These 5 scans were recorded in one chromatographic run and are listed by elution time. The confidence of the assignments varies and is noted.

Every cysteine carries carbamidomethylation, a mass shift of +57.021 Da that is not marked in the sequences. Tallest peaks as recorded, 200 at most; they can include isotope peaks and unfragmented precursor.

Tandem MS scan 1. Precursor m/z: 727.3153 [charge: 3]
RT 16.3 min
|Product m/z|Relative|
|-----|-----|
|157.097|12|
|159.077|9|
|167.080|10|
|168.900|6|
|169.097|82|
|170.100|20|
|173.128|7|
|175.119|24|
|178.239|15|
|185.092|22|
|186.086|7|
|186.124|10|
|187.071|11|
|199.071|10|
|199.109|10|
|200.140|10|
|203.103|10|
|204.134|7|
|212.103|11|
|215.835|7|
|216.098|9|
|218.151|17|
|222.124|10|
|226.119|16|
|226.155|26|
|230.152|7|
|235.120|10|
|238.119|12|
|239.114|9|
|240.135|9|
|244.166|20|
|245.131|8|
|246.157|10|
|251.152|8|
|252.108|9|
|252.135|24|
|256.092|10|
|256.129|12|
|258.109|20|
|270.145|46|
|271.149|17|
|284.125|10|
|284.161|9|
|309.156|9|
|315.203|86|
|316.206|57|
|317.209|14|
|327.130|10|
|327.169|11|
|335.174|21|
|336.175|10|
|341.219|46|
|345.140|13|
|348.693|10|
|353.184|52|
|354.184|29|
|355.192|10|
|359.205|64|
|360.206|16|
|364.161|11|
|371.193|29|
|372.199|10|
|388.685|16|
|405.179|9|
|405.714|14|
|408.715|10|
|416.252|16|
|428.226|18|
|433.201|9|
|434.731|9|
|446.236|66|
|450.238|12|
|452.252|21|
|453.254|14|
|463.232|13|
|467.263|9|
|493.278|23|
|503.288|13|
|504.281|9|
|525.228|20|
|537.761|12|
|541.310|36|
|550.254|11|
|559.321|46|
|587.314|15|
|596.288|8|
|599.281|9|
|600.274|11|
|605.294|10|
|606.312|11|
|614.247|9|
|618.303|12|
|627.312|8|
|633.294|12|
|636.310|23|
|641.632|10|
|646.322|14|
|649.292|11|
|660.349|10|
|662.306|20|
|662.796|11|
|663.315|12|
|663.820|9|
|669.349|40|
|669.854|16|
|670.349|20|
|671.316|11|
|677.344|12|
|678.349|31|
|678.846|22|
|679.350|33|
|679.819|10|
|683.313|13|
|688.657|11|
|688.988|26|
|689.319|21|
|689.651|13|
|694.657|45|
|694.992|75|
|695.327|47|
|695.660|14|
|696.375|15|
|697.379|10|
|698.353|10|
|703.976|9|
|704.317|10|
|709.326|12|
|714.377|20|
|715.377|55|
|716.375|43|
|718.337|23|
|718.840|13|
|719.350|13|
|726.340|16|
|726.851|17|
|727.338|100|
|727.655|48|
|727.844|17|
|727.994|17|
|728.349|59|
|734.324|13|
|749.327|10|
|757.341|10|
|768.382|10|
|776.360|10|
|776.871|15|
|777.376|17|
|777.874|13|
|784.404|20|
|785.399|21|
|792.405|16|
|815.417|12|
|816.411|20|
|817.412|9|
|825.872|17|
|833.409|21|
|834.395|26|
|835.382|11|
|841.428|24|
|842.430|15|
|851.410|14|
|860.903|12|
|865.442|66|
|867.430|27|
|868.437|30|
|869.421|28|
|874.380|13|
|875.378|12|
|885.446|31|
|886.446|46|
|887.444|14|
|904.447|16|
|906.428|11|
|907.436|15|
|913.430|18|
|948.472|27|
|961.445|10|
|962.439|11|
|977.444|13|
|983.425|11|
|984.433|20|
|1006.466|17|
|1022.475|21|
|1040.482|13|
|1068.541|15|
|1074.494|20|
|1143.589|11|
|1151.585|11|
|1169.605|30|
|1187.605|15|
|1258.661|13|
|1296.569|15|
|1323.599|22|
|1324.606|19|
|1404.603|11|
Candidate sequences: {"AGESANTKDS(+79.97)VDDNHLSPSR": "high"}
Intensity explained: 23%; Bonds covered: 12 of 19; Residues whose order the peaks leave open: A1-E3, A5-N6, T7-D9, S10-V11, P18-S19
Ion assignments:
y1+: 175.119
b3+: 258.109
b4-H2O+: 327.130
b4+: 345.140
y6++: 348.693
y3+: 359.205
y3+ isotope: 360.206
y7++: 405.714
y4-H2O+: 428.226
y4+: 446.236
y8++: 463.232
y5-H2O+: 541.310
y5+: 559.321
b7-NH3+: 614.247
y12-H3PO4++: 662.306
y6-NH3+: 679.350
precursor-H3PO4+++: 694.657
precursor-H3PO4+++ isotope: 694.992
precursor-H3PO4+++ 2nd isotope: 695.327
precursor-H3PO4+++ 3rd isotope: 695.660
y6+: 696.375
y6+ isotope: 697.379
y14-H3PO4++: 776.871
y14-H3PO4++ isotope: 777.376
y14-H3PO4++ 2nd isotope: 777.874
y7-H2O+: 792.405
y14++: 825.872
y16-H3PO4++: 869.421
b9+: 874.380
b9+ isotope: 875.378
y8-H2O+: 907.436
y18-H3PO4++: 977.444
y9-H2O+: 1022.475
y9+: 1040.482
y12-H3PO4+: 1323.599
y12-H3PO4+ isotope: 1324.606

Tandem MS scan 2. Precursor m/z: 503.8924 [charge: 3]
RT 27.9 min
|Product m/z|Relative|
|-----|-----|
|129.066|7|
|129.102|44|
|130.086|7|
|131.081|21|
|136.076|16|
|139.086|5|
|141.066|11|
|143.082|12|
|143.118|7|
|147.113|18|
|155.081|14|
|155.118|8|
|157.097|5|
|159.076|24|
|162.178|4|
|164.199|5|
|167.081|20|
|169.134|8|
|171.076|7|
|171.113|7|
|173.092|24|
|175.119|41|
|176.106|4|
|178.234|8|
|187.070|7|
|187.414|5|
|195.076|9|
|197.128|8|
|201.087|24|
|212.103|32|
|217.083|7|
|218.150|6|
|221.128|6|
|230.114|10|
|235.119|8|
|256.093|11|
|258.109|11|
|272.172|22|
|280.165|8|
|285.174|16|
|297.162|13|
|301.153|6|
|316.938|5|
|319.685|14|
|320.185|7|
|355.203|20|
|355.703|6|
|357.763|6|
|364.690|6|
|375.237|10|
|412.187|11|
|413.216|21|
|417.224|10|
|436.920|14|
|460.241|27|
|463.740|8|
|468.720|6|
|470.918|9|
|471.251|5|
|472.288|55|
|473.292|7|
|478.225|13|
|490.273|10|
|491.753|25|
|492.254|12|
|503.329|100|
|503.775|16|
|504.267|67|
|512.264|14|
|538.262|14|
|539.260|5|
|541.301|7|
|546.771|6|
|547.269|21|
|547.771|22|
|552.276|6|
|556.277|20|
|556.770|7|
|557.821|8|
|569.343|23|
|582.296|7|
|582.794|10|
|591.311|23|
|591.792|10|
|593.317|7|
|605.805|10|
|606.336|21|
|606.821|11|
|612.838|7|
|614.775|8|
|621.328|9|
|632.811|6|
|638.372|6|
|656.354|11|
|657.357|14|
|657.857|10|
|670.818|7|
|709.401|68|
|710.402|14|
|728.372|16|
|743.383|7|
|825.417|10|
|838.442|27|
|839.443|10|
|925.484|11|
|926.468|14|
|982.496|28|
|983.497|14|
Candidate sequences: {"ASAAEGSEAS(+79.97)PPSLR": "very high"}
Intensity explained: 37%; Bonds covered: 8 of 14; Residues whose order the peaks leave open: A1-S2, E5-S7, E8-S10, S13-L14
Ion assignments:
a2+: 131.081
b2-H2O+: 141.066
b2+: 159.076
y1+: 175.119
b3-H2O+: 212.103
b3+: 230.114
internal AEG: 258.109
y5++: 285.174
b4+: 301.153
y6-H3PO4++: 319.685
y6-H3PO4++ isotope: 320.185
y7-H3PO4++: 355.203
y7-H3PO4++ isotope: 355.703
y3+: 375.237
b5-H2O+: 412.187
y8++: 468.720
y4+: 472.288
y4+ isotope: 473.292
y10-H3PO4++: 491.753
y10-H3PO4++ isotope: 492.254
y11-H3PO4++: 556.277
y5+: 569.343
y12-H3PO4++: 591.792
y6-H3PO4+: 638.372
y14-H3PO4++: 670.818
y7-H3PO4+: 709.401
y7-H3PO4+ isotope: 710.402
y8-H3PO4+: 838.442
y8-H3PO4+ isotope: 839.443
y9-H3PO4+: 925.484
y10-H3PO4+: 982.496
y10-H3PO4+ isotope: 983.497

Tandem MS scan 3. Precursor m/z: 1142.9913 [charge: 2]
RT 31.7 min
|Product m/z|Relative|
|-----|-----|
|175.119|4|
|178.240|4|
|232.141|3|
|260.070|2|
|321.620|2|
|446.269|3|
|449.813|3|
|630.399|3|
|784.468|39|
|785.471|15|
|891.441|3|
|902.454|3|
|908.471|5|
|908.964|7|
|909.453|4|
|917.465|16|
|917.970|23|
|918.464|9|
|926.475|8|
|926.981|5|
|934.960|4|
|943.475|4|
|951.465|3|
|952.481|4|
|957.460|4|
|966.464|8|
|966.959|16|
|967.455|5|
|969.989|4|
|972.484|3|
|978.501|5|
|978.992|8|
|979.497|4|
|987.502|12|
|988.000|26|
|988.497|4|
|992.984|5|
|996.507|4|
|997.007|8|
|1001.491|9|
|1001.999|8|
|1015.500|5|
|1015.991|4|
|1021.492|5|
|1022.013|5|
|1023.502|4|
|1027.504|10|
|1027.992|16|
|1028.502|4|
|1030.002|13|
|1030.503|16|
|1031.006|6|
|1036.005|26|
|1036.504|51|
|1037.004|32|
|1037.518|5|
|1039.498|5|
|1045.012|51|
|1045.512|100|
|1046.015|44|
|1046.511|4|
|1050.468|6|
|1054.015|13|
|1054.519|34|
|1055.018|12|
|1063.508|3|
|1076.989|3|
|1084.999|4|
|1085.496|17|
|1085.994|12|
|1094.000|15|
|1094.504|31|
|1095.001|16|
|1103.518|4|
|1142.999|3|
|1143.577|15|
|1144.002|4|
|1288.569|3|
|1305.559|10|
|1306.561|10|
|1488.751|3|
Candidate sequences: {"DAS(+79.97)PGRGSHSQSSS(+79.97)PGALTLGR": "moderate"}
Ion assignments:
y1+: 175.119
y2+: 232.141
y4+: 446.269
y6+: 630.399
y8+: 784.468
y8+ isotope: 785.471
y19-H3PO4++: 917.465
y19-H3PO4++ isotope: 917.970
y19-H3PO4++ 2nd isotope: 918.464
y9+: 951.465
y19-H2O++: 957.460
y19++: 966.464
y19++ isotope: 966.959
y19++ 2nd isotope: 967.455
y10-NH3+: 1021.492
y21-H3PO4++: 1036.504
y21-H3PO4++ isotope: 1037.004
y21++: 1085.496
y21++ isotope: 1085.994
precursor-H3PO4++: 1094.000
precursor-H3PO4++ isotope: 1094.504
precursor-H3PO4++ 2nd isotope: 1095.001

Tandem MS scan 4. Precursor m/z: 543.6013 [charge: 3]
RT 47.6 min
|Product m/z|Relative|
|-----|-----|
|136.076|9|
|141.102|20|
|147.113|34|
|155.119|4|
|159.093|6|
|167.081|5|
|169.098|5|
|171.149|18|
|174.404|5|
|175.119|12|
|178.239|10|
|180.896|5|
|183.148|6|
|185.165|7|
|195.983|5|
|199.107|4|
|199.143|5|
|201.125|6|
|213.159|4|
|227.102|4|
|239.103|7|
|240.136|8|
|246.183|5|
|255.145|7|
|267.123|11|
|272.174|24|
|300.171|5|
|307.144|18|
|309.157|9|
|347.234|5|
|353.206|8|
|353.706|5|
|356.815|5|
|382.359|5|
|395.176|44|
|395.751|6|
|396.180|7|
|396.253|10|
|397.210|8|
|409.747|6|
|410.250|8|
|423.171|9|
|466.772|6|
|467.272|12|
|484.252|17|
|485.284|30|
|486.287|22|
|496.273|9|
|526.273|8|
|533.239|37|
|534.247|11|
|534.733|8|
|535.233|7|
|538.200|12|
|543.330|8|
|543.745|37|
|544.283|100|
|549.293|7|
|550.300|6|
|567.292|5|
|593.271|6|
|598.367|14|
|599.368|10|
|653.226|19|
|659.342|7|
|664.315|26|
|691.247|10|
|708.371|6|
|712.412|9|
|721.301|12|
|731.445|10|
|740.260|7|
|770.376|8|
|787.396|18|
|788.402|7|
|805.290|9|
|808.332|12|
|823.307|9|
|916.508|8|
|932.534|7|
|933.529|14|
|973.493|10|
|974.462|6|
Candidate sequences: {"VVMKSYLSGMPECK": "very high"}
Intensity explained: 18%; Bonds covered: 7 of 13; Residues whose order the peaks leave open: M3-Y6, G9-M10, P11-E12
Ion assignments:
imm. Y: 136.076
y1+: 147.113
a2+: 171.149
b2+: 199.143
y4++: 267.123
y2+: 307.144
y4+: 533.239
y4+ isotope: 534.247
b6+: 708.371
y6+: 721.301
y7+: 808.332

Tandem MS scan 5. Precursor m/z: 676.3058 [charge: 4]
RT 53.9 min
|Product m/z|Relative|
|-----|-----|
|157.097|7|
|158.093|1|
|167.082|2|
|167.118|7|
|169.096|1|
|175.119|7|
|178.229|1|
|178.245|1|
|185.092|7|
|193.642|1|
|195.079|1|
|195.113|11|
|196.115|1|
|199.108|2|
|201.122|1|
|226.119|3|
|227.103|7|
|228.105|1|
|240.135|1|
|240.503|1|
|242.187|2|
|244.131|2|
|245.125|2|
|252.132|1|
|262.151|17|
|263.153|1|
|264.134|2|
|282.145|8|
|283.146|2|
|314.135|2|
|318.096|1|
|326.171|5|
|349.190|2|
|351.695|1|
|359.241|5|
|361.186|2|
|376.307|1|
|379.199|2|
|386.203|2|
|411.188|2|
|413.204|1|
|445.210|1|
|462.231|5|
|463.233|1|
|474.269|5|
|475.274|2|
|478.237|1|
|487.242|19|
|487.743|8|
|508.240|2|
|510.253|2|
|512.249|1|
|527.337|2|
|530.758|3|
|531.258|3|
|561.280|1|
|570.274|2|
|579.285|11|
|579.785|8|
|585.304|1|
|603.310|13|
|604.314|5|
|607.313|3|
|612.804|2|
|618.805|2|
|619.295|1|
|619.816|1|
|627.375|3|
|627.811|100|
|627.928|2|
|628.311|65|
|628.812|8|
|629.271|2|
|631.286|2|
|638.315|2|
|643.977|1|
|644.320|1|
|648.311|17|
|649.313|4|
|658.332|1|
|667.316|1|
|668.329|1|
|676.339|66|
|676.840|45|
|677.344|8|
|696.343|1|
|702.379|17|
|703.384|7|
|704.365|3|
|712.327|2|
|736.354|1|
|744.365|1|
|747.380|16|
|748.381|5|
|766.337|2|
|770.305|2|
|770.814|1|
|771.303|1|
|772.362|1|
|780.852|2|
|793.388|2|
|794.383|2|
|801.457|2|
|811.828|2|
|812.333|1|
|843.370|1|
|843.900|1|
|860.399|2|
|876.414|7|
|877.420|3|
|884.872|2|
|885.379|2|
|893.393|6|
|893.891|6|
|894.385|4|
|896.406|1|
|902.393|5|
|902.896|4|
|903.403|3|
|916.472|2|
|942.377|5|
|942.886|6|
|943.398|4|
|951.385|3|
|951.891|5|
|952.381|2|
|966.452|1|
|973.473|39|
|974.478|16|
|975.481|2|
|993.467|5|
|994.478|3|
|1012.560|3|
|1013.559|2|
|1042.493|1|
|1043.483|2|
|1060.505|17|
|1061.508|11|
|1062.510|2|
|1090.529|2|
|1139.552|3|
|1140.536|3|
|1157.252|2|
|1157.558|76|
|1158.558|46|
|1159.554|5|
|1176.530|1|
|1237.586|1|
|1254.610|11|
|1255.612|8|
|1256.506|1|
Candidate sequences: {"EGSVS(+79.97)PKEDGAHPADTQDVVEDALR": "moderate", "EGS(+79.97)VSPKEDGAHPADTQDVVEDALR": "very low", "EGSVSPKEDGAHPADT(+79.97)QDVVEDALR": "very low"}
Ion assignments, taking the likeliest candidate:
y1-NH3+: 158.093
y1+: 175.119
y6++: 351.695
y3+: 359.241
y4+: 474.269
y4+ isotope: 475.274
y5-H2O+: 585.304
y5+: 603.310
y5+ isotope: 604.314
y6+: 702.379
y6+ isotope: 703.384
b15-H2O++: 770.305
b15-H2O++ isotope: 770.814
b16-H3PO4++: 780.852
y7+: 801.457
b24+++: 843.370
b17-H2O++: 884.872
b17-H2O++ isotope: 885.379
y17-NH3++: 896.406
b18-H3PO4++: 902.393
b18-H3PO4++ isotope: 902.896
b18-H3PO4++ 2nd isotope: 903.403
y8+: 916.472
b18-H2O++: 942.377
b18-H2O++ isotope: 942.886
b18++: 951.385
b18++ isotope: 951.891
b12-H3PO4+: 1176.530
b12-H2O+: 1256.506

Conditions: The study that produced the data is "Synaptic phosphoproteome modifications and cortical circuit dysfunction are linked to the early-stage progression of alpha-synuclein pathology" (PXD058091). Origin (species): Mus musculus. The sample: strain: C57; material: sensorimotor cortex homogenate; treatment: monomeric alpha-synuclein (control); time: 3 months post-injection; extract: phosphopeptide enrichment (PolyMAC). The peptides come from proteins digested with trypsin. Which instrument and fragmentation? Orbitrap Fusion Lumos and HCD.